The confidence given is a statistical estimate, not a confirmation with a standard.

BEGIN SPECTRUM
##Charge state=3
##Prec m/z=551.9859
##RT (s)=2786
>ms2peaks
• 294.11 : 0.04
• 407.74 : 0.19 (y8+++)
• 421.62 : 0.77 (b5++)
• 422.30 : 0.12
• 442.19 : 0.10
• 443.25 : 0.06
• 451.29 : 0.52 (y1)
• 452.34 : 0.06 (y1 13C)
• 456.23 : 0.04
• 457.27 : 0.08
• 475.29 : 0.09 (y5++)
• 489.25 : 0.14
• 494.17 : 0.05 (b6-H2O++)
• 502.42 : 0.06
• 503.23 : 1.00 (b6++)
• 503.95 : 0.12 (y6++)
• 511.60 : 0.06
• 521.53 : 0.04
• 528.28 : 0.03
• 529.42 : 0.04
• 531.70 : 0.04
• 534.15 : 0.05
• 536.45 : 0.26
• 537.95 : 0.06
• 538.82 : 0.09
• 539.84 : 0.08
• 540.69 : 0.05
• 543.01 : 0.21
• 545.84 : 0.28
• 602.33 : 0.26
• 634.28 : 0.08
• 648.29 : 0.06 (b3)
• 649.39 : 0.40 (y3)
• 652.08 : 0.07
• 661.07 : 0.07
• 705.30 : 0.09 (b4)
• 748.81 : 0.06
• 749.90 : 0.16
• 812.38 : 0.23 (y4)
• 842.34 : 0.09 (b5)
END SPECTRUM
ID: [TMTpro]-EDVGHYVVK[TMTpro]
ID confidence: strong
Modifications: a TMTpro tag on the N-terminus and a TMTpro tag on K9 | Formula: C63[13C]14H122N14[15N]4O21 | Calculated monoisotopic mass: 1652.9383 Da | Backbone bonds with an ion: 6 of 8 | Source protein: Titin (TTN, Q8WZ42) | Location: 23140-23148 | Residues the ladder does not order: D2-V3

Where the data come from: Sample source (organism): Homo sapiens. Protein digestion was performed with trypsin. Instrument used: Orbitrap Fusion Lumos. Fragmentation used: CID. Fragment tolerance: 0.5 m/z.